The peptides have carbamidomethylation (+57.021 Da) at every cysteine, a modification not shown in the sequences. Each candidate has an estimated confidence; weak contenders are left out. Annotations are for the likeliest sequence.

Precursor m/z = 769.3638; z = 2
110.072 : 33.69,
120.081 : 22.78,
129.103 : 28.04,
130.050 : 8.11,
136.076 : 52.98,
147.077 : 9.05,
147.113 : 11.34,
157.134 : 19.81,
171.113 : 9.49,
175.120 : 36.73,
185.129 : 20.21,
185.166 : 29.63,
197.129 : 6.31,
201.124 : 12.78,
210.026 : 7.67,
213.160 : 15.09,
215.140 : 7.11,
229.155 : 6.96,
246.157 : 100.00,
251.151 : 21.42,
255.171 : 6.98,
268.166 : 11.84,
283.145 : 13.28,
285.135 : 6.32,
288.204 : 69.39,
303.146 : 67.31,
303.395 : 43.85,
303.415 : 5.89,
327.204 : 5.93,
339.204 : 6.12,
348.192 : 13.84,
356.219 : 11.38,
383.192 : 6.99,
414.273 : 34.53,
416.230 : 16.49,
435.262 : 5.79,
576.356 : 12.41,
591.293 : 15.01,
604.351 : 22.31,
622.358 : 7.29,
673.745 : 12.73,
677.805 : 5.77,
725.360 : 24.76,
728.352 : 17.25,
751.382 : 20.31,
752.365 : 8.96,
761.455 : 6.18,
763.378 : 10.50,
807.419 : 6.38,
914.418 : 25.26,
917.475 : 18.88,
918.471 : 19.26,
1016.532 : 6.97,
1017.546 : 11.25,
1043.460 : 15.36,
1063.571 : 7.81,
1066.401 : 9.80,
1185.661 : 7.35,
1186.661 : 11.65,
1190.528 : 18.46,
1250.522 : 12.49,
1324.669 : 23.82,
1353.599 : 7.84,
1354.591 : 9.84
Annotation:
y1 175.120
y2 288.204
y5 591.293
y6 728.352
y8 914.418
y9 1043.460
y10 1190.528
y11 1353.599
b2 185.129
b3 348.192
b11 1250.522
a2 157.134
immonium H 110.072
immonium F 120.081
immonium Y 136.076
y11+i 1354.591
Proposed peptide: AIYFEGEHGMDIR
Assignment confidence: very strong
Chemical formula: C68H100N18O21S
Bonds covered: 8 of 12
Measured neutral mass: 1536.713 Da
Residues the ladder does not order: A1-I2, G6-E7, G9-D11

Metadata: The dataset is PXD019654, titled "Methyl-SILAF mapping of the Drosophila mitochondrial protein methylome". Species of origin: Drosophila melanogaster. The digesting enzyme was trypsin. The peptide ions were fragmented by HCD.